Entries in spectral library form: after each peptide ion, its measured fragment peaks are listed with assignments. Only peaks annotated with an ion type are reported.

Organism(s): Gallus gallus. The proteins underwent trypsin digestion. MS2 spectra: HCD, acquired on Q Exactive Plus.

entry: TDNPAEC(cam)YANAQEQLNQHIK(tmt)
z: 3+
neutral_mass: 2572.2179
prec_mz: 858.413
mzs: [101.071, 110.071, 133.043, 136.076, 141.102, 169.097, 186.087, 189.087, 212.103, 217.082, 230.170, 257.125, 258.108, 283.140, 290.080, 296.106, 298.139, 313.114, 313.712, 324.100, 331.124, 349.150, 376.275, 395.138, 411.149, 428.177, 458.169, 482.186, 489.359, 546.820, 555.333, 611.346, 619.854, 626.418, 675.373, 683.885, 719.403, 737.453, 754.477, 767.911, 776.423, 803.430, 811.942, 868.519, 884.961, 893.474, 964.984, 973.488, 981.603, 1038.018, 1092.639, 1109.666, 1238.701, 1366.759]
intensities: [10, 11, 8, 16, 22, 38, 10, 12, 18, 35, 15, 8, 8, 9, 12, 16, 40, 7, 9, 11, 25, 8, 100, 11, 11, 10, 15, 19, 70, 11, 9, 7, 13, 63, 20, 11, 21, 12, 18, 11, 26, 12, 30, 46, 8, 17, 9, 14, 31, 8, 10, 16, 18, 11]
ion: ["immonium Q", "immonium H", "immonium C(cam)", "immonium Y", "int. PA-CO", "int. PA", "int. AN", "a2", "int. NP", "b2", "intact tag", "int. ANA", "int. QE", "int. NPA", "int. EC(cam)", "int. C(cam)Y-CO", "int. PAE", "b3-H2O", "y3++", "int. C(cam)Y", "b3", "int. YAN", "y1", "int. C(cam)YA", "b4-NH3", "b4", "int. PAEC(cam)", "b5-NH3", "y2", "y7-NH3++", "y7++", "y8-NH3++", "y8++", "y3", "y9-NH3++", "y9++", "y10++", "y4-NH3", "y4", "y11-NH3++", "y11++", "y12-NH3++", "y12++", "y5", "y13-NH3++", "y13++", "y14-NH3++", "y14++", "y6", "y15++", "y7-NH3", "y7", "y8", "y9"]
ID confidence: confident, 99%

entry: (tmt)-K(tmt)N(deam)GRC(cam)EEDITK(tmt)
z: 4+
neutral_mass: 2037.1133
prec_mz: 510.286
mzs: [102.055, 230.170, 294.217, 305.862, 351.730, 376.275, 402.221, 445.231, 449.777, 477.322, 483.577, 521.270, 529.793, 590.405, 594.312, 658.837, 668.838, 702.453, 705.433, 715.850, 716.350, 724.863, 726.354, 834.473]
intensities: [6, 26, 5, 4, 100, 27, 4, 12, 5, 48, 87, 6, 5, 24, 6, 5, 62, 5, 6, 5, 24, 24, 8, 4]
ion: ["immonium E", "intact tag", "b1++", "b4+++", "b2++", "y1", "b6+++", "b7+++", "b4-NH3++", "y2", "b8+++", "b9+++", "b5-NH3++", "y3", "b6-NH3++", "b7-NH3++", "y9++", "b2", "y4", "b8-H2O++", "b8-NH3++", "b8++", "y10++", "y5"]
ID confidence: confident, 99%